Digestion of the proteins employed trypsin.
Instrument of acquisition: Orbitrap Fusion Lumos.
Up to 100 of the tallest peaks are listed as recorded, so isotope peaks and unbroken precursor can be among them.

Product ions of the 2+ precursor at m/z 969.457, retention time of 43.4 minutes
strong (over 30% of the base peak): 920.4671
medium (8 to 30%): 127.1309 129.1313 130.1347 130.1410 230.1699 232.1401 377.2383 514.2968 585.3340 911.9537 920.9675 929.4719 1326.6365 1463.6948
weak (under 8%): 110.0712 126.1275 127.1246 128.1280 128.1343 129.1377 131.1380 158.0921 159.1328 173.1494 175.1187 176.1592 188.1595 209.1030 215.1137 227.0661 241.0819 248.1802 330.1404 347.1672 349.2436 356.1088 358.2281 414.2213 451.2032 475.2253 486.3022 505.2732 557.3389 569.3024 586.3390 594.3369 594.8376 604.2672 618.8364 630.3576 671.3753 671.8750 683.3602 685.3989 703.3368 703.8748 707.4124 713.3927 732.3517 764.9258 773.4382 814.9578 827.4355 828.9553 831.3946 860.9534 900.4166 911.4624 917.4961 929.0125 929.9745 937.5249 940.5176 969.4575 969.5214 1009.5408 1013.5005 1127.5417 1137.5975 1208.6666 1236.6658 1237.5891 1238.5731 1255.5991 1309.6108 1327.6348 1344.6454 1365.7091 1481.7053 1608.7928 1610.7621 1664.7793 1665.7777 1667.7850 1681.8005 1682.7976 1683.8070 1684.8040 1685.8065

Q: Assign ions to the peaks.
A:
175.1187  y1
232.1401  y2
347.1672  y3
475.2253  y4
604.2672  y5
703.3368  y6
831.3946  y7
377.2383  b1
514.2968  b2
585.3340  b3
713.3927  b4
827.4355  b5
940.5176  b6
1463.6948  b10
732.3517  b10(2+)
158.0921  y1-NH3
215.1137  y2-NH3
330.1404  y3-NH3
900.4166  y8-H3PO4
1013.5005  y9-H3PO4
1127.5417  y10-H3PO4
1255.5991  y11-H3PO4
1326.6365  y12-H3PO4
1009.5408  b7-H3PO4
505.2732  b7-H3PO4(2+)
1137.5975  b8-H3PO4
569.3024  b8-H3PO4(2+)
1236.6658  b9-H3PO4
618.8364  b9-H3PO4(2+)
1365.7091  b10-H3PO4
683.3602  b10-H3PO4(2+)
1608.7928  b12-H3PO4
349.2436  a1
486.3022  a2
557.3389  a3
685.3989  a4
920.4671  prec-H3PO4(2+)
969.4575  prec(2+)
209.1030  internal-HA
451.2032  internal-HAQN
110.0712  H immonium
230.1699  intact tag
126.1275  reporter
127.1246  reporter
127.1309  reporter
128.1280  reporter
128.1343  reporter
129.1313  reporter
129.1377  reporter
130.1347  reporter
130.1410  reporter
131.1380  reporter
586.3390  b3 13C
920.9675  prec-H3PO4(2+) 13C
1327.6348  y12-H3PO4 13C

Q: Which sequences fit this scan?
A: [+229.1629]-FHAQNLS[+79.9663]QVEQDGR
P(correct): 99%

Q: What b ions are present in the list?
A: b1, b2, b3, b4, b5, b6 and b10.

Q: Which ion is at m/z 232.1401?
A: Peak at m/z 232.1401, assigned y2: the last 2 residues (GR), charge 1+.